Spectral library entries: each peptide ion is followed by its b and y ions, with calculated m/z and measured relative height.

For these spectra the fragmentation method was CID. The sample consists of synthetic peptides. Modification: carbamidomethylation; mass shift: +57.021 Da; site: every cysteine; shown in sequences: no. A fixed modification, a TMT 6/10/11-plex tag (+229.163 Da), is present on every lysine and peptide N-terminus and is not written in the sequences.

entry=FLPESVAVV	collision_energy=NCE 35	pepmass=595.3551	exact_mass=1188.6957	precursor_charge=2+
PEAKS
• 217.155;22 <y2>
• 288.192;11 <y3>
• 377.239;11 <b1>
• 474.292;11 <y5>
• 490.323;22 <b2>
• 587.375;56 <b3>
• 902.518;44 <b6>
• 973.556;100 <b7>
//

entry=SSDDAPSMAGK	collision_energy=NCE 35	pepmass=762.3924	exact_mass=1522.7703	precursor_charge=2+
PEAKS
• 317.202;3 <b1>
• 376.276;12 <y1>
• 404.234;3 <b2>
• 433.297;10 <y2>
• 503.265;3 <y8²⁺>
• 504.334;11 <y3>
• 519.261;38 <b3>
• 560.779;7 <y9²⁺>
• 604.295;6 <y10²⁺>
• 634.288;100 <b4>
• 635.375;25 <y4>
• 705.325;21 <b5>
• 722.407;17 <y5>
• 802.378;1 <b6>
• 819.460;34 <y6>
• 889.410;9 <b7>
• 890.497;81 <y7>
• 1005.524;32 <y8>
• 1020.451;6 <b8>
• 1091.488;7 <b9>
• 1120.551;3 <y9>
• 1148.509;4 <b10>
• 1207.583;5 <y10>
//

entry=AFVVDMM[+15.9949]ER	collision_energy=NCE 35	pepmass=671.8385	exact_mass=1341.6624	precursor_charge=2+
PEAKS
• 301.207;10 <b1>
• 304.162;2 <y2>
• 448.276;10 <b2>
• 521.738;1 <y8²⁺>
• 547.344;13 <b3>
• 582.237;49 <y4>
• 646.413;12 <b4>
• 697.264;3 <y5>
• 761.440;100 <b5>
• 796.333;6 <y6>
• 892.480;8 <b6>
• 895.401;5 <y7>
• 1039.515;3 <b7>
• 1042.470;7 <y8>
• 1168.558;6 <b8>
//

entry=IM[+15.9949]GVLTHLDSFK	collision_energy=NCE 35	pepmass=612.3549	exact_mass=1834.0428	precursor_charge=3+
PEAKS
• 343.254;8 <b1>
• 376.276;46 <y1>
• 488.277;31 <y6²⁺>
• 490.290;31 <b2>
• 499.289;100 <b7²⁺>
• 523.344;42 <y2>
• 538.801;12 <y7²⁺>
• 547.311;12 <b3>
• 555.831;54 <b8²⁺>
• 595.343;31 <y8²⁺>
• 646.380;12 <b4>
• 656.860;23 <b10²⁺>
• 673.388;15 <y10²⁺>
• 725.403;100 <y4>
• 730.394;8 <b11²⁺>
• 746.905;4 <y11²⁺>
• 759.464;19 <b5>
• 838.487;54 <y5>
• 860.511;35 <b6>
//

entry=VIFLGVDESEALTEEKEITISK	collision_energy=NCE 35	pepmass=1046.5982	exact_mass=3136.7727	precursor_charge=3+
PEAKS
• 376.276;27 <y1>
• 442.323;7 <b2>
• 463.308;23 <y2>
• 576.392;3 <y3>
• 589.391;7 <b3>
• 638.916;13 <y7²⁺>
• 677.440;17 <y4>
• 702.475;7 <b4>
• 703.437;17 <y8²⁺>
• 759.497;27 <b5>
• 767.958;27 <y9²⁺>
• 790.524;13 <y5>
• 818.482;30 <y10²⁺>
• 858.565;23 <b6>
• 875.024;17 <y11²⁺>
• 910.543;50 <y12²⁺>
• 919.566;20 <y6>
• 973.592;40 <b7>
• 975.064;17 <y13²⁺>
• 1018.580;100 <y14²⁺>
• 1083.101;40 <y15²⁺>
• 1102.635;7 <b8>
• 1110.114;7 <b16²⁺>
• 1140.615;27 <y16²⁺>
• 1174.635;20 <b17²⁺>
• 1189.667;27 <b9>
• 1218.660;7 <y18²⁺>
• 1231.177;10 <b18²⁺>
• 1275.202;13 <y19²⁺>
• 1276.824;13 <y7>
• 1281.701;17 <b19²⁺>
• 1318.709;13 <b10>
• 1338.243;10 <b20²⁺>
• 1348.736;13 <y20²⁺>
• 1381.759;20 <b21²⁺>
• 1389.746;17 <b11>
• 1405.867;13 <y8>
• 1502.830;10 <b12>
• 1534.909;7 <y9>
• 1603.878;7 <b13>
• 1635.957;7 <y10>
• 1732.921;7 <b14>
• 1749.041;7 <y11>
• 1820.078;3 <y12>
• 1861.963;10 <b15>
//

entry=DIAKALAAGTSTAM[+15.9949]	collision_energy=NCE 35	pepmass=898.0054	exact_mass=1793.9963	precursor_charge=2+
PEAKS
• 338.138;3 <y3>
• 345.197;13 <b1>
• 425.170;3 <y4>
• 458.281;7 <b2>
• 526.218;3 <y5>
• 529.318;14 <b3>
• 571.371;33 <b7²⁺>
• 583.239;6 <y6>
• 606.889;16 <b8²⁺>
• 635.400;20 <b9²⁺>
• 654.276;7 <y7>
• 669.368;6 <y12²⁺>
• 685.924;45 <b10²⁺>
• 725.313;10 <y8>
• 729.440;29 <b11²⁺>
• 779.964;55 <b12²⁺>
• 815.482;100 <b13²⁺>
• 838.398;7 <y9>
• 886.576;9 <b4>
• 909.435;1 <y10>
• 957.613;14 <b5>
• 1070.697;30 <b6>
• 1141.734;38 <b7>
• 1212.772;28 <b8>
• 1266.693;6 <y11>
• 1269.793;7 <b9>
• 1337.730;3 <y12>
• 1370.841;7 <b10>
• 1450.814;6 <y13>
• 1457.873;4 <b11>
• 1558.921;1 <b12>
• 1629.958;1 <b13>
//

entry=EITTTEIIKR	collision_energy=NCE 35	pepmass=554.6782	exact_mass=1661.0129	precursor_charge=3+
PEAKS
• 175.119;10 <y1>
• 266.692;1 <y2²⁺>
• 323.234;2 <y3²⁺>
• 359.213;18 <b1>
• 379.776;100 <y4²⁺>
• 444.297;9 <y5²⁺>
• 472.297;22 <b2>
• 494.821;5 <y6²⁺>
• 532.377;9 <y2>
• 545.345;10 <y7²⁺>
• 573.345;8 <b3>
• 595.869;18 <y8²⁺>
• 645.461;5 <y3>
• 652.411;44 <y9²⁺>
• 674.392;10 <b4>
• 744.458;88 <b9²⁺>
• 758.545;7 <y4>
• 775.440;8 <b5>
• 887.588;5 <y5>
• 904.482;51 <b6>
• 988.635;3 <y6>
• 1017.567;9 <b7>
• 1089.683;1 <y7>
• 1130.651;3 <b8>
• 1190.731;2 <y8>
//

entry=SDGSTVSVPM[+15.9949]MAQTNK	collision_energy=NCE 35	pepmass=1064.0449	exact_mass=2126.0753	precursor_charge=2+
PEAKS
• 376.276;4 <y1>
• 432.229;22 <b2>
• 576.283;9 <b4>
• 591.366;9 <y3>
• 677.330;13 <b5>
• 719.425;4 <y4>
• 776.399;30 <b6>
• 790.462;13 <y5>
• 863.431;48 <b7>
• 962.499;87 <b8>
• 1165.591;100 <y8>
• 1264.659;9 <y9>
• 1351.691;26 <y10>
• 1695.861;9 <y14>
//

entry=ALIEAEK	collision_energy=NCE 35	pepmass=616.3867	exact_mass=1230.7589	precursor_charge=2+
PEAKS
• 301.207;56 <b1>
• 376.276;66 <y1>
• 414.291;94 <b2>
• 505.318;31 <y2>
• 527.375;79 <b3>
• 576.355;91 <y3>
• 656.418;75 <b4>
• 705.398;100 <y4>
• 727.455;30 <b5>
• 818.482;81 <y5>
• 856.498;46 <b6>
• 931.566;63 <y6>
//

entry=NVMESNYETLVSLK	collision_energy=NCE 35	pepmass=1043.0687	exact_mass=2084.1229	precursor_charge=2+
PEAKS
• 344.213;48 <b1>
• 376.276;72 <y1>
• 443.282;33 <b2>
• 489.360;46 <y2>
• 574.322;28 <b3>
• 576.392;100 <y3>
• 591.353;11 <y8²⁺>
• 648.374;4 <y9²⁺>
• 675.460;72 <y4>
• 691.890;4 <y10²⁺>
• 703.365;37 <b4>
• 756.411;4 <y11²⁺>
• 788.544;54 <y5>
• 790.397;15 <b5>
• 821.932;4 <y12²⁺>
• 871.466;24 <y13²⁺>
• 889.592;57 <y6>
• 904.440;41 <b6>
• 1018.635;48 <y7>
• 1067.503;39 <b7>
• 1181.698;20 <y8>
• 1196.546;41 <b8>
• 1295.741;26 <y9>
• 1297.593;26 <b9>
• 1382.773;76 <y10>
• 1410.677;26 <b10>
• 1509.746;63 <b11>
• 1511.815;46 <y11>
• 1596.778;11 <b12>
• 1642.856;65 <y12>
• 1709.862;17 <b13>
• 1741.924;30 <y13>
//